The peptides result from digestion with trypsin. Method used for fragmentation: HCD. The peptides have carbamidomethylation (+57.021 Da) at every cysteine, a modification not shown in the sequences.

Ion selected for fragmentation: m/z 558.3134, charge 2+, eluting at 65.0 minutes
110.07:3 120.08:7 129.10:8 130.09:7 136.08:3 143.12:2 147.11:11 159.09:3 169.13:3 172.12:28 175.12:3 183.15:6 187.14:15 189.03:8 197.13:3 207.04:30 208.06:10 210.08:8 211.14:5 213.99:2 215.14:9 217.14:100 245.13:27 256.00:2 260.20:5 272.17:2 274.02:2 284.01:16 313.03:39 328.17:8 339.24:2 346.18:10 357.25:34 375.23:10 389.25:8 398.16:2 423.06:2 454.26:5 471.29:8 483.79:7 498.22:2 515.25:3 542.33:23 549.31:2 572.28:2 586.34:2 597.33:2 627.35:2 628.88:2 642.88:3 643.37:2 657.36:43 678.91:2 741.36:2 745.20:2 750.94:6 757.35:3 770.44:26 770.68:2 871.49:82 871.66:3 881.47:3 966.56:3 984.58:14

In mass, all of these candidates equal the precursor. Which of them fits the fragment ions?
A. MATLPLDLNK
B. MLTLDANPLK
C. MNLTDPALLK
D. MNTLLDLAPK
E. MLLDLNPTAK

MLTLDANPLK, choice B.

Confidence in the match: 99%
Fragment annotation: 129.10 y1-H2O | 130.09 y1-NH3 | 147.11 y1 | 183.15 PL-CO internal | 187.14 LT-CO internal | 197.13 LT-H2O internal | 211.14 PL internal | 215.14 LT internal | 217.14 a2 | 245.13 b2 | 260.20 y2 | 328.17 b3-H2O | 339.24 y3-H2O | 346.18 b3 | 357.25 y3 | 454.26 y4-NH3 | 471.29 y4 | 483.79 y9-H2O++ | 542.33 y5 | 549.31 precursor-H2O++ | 657.36 y6 | 741.36 b7-H2O | 770.44 y7 | 871.49 y8 | 966.56 y9-H2O | 984.58 y9